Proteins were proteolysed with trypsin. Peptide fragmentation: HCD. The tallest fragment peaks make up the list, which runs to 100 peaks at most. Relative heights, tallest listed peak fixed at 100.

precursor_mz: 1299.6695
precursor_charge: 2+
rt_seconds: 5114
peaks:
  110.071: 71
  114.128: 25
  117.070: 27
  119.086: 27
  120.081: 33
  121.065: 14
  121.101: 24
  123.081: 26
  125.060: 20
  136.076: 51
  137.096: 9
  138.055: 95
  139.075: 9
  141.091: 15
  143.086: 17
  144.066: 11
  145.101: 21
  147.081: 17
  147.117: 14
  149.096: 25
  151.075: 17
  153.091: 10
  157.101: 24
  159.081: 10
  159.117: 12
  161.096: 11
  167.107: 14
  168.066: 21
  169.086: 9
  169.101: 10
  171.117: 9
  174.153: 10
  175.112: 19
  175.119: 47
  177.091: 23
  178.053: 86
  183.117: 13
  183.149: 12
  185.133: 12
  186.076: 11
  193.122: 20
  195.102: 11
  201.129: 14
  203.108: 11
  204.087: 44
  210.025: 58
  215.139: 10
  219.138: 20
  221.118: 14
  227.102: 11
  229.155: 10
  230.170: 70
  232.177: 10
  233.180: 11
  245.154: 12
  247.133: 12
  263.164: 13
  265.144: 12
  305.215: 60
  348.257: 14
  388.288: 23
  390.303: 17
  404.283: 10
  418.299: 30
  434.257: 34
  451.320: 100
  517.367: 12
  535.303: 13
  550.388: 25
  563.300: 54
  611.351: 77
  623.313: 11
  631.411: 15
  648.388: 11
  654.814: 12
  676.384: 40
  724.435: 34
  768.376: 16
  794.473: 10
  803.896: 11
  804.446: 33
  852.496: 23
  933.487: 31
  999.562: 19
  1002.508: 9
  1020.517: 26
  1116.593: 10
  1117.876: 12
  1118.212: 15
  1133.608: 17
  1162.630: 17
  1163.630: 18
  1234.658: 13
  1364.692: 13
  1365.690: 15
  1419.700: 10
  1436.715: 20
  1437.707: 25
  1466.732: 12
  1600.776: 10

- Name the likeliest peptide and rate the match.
  1. [TMTpro]-EEIQESLTSDYFQIC[Carbamidomethyl]K[TMTpro] (prob. 99%)

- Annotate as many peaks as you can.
  451.320 -> y(1) +K[TMTpro] | 611.351 -> y(2) +C[Carbamidomethyl] | 724.435 -> y(3) +I | 852.496 -> y(4) +Q | 999.562 -> y(5) +F | 1162.630 -> y(6) +Y | 1364.692 -> y(8) +SD | 434.257 -> b(1) +[TMTpro]-E | 563.300 -> b(2) +E | 676.384 -> b(3) +I | 804.446 -> b(4) +Q | 933.487 -> b(5) +E | 1020.517 -> b(6) +S | 1133.608 -> b(7) +L | 1234.658 -> b(8) +T | 1436.715 -> b(10) +SD | 1002.508 -> b(6)-H2O | 535.303 -> a(2) | 648.388 -> a(3) | 120.081 -> Imm-F | 136.076 -> Imm-Y | 305.215 -> tag ion | 1163.630 -> y(6) isotope | 1365.690 -> y(8) isotope | 1437.707 -> b(10) isotope

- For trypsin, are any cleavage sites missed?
  Zero missed sites.

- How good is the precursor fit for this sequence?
  Error in ppm: +2.5 (calculated m/z 1299.6663).

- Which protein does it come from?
  Syntaxin-binding protein 5-like (Stxbp5l, Q5DQR4, Mus musculus), residues 47 to 62.

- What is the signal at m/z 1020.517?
  That peak, m/z 1020.517, is b(6): the first 6 residues (EEIQES), charge 1+.